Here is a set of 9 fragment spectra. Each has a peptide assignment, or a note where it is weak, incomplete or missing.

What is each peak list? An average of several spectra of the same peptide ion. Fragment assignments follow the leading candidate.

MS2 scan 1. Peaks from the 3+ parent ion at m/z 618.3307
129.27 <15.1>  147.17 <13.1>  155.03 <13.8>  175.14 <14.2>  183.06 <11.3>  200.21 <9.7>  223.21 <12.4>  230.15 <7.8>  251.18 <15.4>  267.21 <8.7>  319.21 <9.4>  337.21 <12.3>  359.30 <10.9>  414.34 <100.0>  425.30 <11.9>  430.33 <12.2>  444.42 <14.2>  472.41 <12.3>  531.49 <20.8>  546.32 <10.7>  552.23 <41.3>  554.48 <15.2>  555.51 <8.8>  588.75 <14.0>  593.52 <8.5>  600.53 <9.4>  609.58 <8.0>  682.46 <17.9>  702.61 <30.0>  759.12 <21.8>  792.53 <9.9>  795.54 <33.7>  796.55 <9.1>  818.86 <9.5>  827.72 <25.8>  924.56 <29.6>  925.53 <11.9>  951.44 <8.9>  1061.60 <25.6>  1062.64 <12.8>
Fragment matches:
ion	m/z
y1+	175.14
y3+	425.30
y4+	554.48
y5+	682.46
y6+	795.54
y7+	924.56
y8+	1061.60
y8++	531.49
y11++	702.61
y12++	759.12
y13++	827.72
y13+++	552.23
b2+	200.21
b3+	337.21
b7+	792.53
b2-NH3+	183.06
b3-H2O+	319.21
y6+ 13C	796.55
y7+ 13C	925.53
y8+ 13C	1062.64
Match: AQHLTQIHELQEHLR
Confidence: high

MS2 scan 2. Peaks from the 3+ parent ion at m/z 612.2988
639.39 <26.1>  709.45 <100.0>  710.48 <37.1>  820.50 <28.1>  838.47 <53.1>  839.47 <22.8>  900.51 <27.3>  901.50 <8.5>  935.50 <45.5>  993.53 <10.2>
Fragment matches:
ion	m/z
y7+	709.45
y8+	838.47
y9+	935.50
b9+	900.51
y8-H2O+	820.50
y7+ 13C	710.48
y8+ 13C	839.47
b9+ 13C	901.50
Match: AKQDIEASGPEAGEFSAK
Confidence: low

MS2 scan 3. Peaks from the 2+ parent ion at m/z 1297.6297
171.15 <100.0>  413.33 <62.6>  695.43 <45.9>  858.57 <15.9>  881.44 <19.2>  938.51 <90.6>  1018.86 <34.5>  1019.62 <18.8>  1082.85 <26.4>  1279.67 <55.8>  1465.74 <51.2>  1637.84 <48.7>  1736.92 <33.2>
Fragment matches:
ion	m/z
y7+	881.44
y8+	938.51
y11+	1279.67
y12+	1465.74
y14+	1637.84
y15+	1736.92
b2+	171.15
b4+	413.33
b8+	858.57
y19-H2O++	1082.85
y5+ or b7+	695.43
Match: AVELQPGYVTAWNNLGDAYEQQK
Confidence: fairly high

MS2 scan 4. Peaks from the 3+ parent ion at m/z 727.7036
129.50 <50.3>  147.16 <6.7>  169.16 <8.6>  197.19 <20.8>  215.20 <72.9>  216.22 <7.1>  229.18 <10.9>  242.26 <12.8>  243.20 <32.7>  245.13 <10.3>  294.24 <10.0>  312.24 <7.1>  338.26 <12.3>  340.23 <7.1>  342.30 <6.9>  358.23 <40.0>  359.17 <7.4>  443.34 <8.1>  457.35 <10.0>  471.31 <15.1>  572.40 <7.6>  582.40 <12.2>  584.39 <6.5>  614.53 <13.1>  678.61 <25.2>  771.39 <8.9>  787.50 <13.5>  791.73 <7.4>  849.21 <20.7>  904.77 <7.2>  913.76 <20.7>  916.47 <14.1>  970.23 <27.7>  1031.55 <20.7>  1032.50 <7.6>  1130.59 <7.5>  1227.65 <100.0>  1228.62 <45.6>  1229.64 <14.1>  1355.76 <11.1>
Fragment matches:
ion	m/z
y1+	147.16
y2+	294.24
y3+	457.35
y3++	229.18
y4+	572.40
y6+	787.50
y7+	916.47
y8+	1031.55
y9+	1130.59
y10+	1227.65
y10++	614.53
y11+	1355.76
y11++	678.61
y13++	791.73
y14++	849.21
y15++	913.76
y16++	970.23
b2+	243.20
y15-H2O++	904.77
b3-H2O+	338.26
b5-H2O+	582.40
a2+	215.20
y8+ 13C	1032.50
y10+ 13C	1228.62
Match: EILEDLLKPVDESQDYFK
Confidence: high

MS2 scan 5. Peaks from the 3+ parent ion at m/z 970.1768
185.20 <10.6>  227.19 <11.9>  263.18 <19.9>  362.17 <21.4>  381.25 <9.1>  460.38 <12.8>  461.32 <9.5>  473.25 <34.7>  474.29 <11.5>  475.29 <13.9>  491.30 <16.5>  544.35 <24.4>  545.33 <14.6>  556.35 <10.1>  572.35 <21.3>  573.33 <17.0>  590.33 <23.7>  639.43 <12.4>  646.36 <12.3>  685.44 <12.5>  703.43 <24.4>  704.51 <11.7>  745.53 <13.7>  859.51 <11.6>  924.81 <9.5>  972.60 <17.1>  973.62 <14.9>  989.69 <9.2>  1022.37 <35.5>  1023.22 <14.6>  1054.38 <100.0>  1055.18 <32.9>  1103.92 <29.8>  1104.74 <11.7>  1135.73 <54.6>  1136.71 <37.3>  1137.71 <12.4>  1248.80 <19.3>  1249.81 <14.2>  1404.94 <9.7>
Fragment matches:
ion	m/z
y4+	460.38
y7+	745.53
y11+	1135.73
y12+	1248.80
y14+	1404.94
y21++	1054.38
y22++	1103.92
b4+	491.30
b5+	590.33
b6+	703.43
y5-NH3+	556.35
b4-H2O+	473.25
b5-H2O+	572.35
b6-H2O+	685.44
b4-H2O+ 13C	474.29
b6+ 13C	704.51
y11+ 13C	1136.71
y12+ 13C	1249.81
Match: EVDM(+15.99)VIVPATTGQM(+15.99)GVLPGHVATIAELK
Confidence: fairly high

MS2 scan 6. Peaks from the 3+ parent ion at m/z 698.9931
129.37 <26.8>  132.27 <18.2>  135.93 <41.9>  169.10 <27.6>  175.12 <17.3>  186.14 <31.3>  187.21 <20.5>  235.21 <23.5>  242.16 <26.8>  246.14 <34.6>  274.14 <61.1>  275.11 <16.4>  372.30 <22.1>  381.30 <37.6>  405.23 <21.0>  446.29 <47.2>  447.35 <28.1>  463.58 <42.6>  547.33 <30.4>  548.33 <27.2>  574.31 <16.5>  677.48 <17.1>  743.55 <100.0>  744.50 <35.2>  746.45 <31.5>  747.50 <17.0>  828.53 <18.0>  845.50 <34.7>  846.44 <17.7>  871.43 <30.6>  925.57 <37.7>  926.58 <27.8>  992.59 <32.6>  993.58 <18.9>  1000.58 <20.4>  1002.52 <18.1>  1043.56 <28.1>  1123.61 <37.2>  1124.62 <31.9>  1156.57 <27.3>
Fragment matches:
ion	m/z
y3+	405.23
y5+	547.33
y5++	274.14
y7+	743.55
y7++	372.30
y10+	1000.58
b2+	186.14
b4+	446.29
b5+	574.31
b2-NH3+	169.10
Imm-Y	135.93
y7+ 13C	744.50
Match: ANEMQYAASEGSLPVAAEEK
Confidence: fairly high

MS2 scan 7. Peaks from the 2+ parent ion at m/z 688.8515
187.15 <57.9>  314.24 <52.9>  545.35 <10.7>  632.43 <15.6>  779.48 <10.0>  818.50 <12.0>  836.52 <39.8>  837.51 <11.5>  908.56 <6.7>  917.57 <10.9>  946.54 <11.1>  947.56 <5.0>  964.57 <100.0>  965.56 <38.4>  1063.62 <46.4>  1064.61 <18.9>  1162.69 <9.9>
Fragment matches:
ion	m/z
y5+	545.35
y6+	632.43
y7+	779.48
y8+	836.52
y10+	964.57
y11+	1063.62
y12+	1162.69
b3+	314.24
y8-H2O+	818.50
y10-H2O+	946.54
a2+	187.15
y8+ 13C	837.51
y10+ 13C	965.56
y11+ 13C	1064.61
Match: DVVVGAGFSGHGFK
Confidence: high

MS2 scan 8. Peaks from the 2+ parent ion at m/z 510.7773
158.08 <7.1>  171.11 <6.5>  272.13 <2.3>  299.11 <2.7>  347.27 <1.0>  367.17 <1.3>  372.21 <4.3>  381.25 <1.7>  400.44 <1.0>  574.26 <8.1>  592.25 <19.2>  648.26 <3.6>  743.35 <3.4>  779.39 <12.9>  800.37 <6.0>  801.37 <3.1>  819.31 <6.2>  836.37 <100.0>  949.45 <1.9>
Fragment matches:
ion	m/z
y7+	779.39
y8+	836.37
y9+	949.45
y1-NH3+	158.08
y5-NH3+	574.26
y8-NH3+	819.31
Match: ALGSTPGVYR
Confidence: fairly high

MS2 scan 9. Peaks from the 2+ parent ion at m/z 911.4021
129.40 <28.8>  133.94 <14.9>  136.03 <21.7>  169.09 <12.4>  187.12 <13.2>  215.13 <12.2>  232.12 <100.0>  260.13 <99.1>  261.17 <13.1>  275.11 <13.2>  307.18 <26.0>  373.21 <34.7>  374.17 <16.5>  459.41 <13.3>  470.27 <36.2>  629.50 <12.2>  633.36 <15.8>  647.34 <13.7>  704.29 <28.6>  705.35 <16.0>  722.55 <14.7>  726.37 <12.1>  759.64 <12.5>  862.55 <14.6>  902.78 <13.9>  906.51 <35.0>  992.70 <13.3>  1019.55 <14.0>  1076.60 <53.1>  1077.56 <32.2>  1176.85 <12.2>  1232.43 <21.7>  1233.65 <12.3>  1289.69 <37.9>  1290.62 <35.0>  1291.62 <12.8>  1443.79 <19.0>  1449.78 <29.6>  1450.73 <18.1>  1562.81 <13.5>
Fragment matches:
ion	m/z
y2+	307.18
y3+	470.27
y4+	633.36
y5+	704.29
y7+	906.51
y8+	1019.55
y9+	1076.60
y12+	1289.69
y13+	1449.78
y14+	1562.81
b2+	260.13
b3+	373.21
b6+	647.34
a2+	232.12
p-H2O++	902.78
Imm-Y	136.03
y5+ 13C	705.35
y9+ 13C	1077.56
y12+ 13C	1290.62
y13+ 13C	1450.73
Match: C(+57.02)VIC(+57.02)GGVGISDAYYC(+57.02)K
Confidence: high

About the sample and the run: Species: Zea mays. Fragmented using HCD. Fragment masses are of low resolution, good to about 0.5 m/z.